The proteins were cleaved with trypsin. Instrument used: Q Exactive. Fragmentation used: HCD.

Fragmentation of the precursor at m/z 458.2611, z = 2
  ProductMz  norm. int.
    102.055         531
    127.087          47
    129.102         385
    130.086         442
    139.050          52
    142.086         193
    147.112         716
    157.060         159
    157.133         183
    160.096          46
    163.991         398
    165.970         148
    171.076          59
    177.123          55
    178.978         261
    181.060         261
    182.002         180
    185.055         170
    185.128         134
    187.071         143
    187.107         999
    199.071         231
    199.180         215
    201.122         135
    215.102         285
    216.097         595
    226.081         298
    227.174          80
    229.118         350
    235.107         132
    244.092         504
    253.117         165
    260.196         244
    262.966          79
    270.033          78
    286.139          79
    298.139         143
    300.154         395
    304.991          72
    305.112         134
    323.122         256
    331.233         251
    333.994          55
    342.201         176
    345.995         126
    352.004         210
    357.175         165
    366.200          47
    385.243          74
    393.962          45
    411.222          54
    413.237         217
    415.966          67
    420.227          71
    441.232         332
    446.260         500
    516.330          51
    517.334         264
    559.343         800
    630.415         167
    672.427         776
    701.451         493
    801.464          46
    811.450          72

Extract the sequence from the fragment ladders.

The neutral mass of the precursor (m/z 458.2611, 2+) is 914.508 Da.

y series, reading in from the C-terminus, initial value water plus a proton (19.018):
y1 147.112: +128.094 = K
y2 260.196: +113.084 = L/I
y3 331.233: +71.037 = A
y4 446.260: +115.027 = D
y5 559.343: +113.083 = L/I
y6 672.427: +113.084 = L/I
y7 801.464: +129.037 = E
The last y ion falls 114.05 short of MH+, which corresponds to N

b series, N-terminal residue first, counted from a proton (1.007):
b2 244.092: +243.085 = a gap, perhaps D + Q, or E + N, or G + W
b3 357.175: +113.083 = L/I

The peptide in the match is NELIDALK, at 914.507 Da by calculation. The masses do not tell L from I, so that choice is not read from the ladders.

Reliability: 99%
Annotated peaks:
y1 +K	147.112
y2 +L	260.196
y3 +A	331.233
y4 +D	446.260
y5 +I	559.343
y6 +L	672.427
y7 +E	801.464
b2 +NE	244.092
b3 +L	357.175
y1-H2O	129.102
y1-NH3	130.086
b2-H2O	226.081
a2	216.097
internal IDA	300.154
internal LID	342.201
internal LIDA	413.237
Imm-E	102.055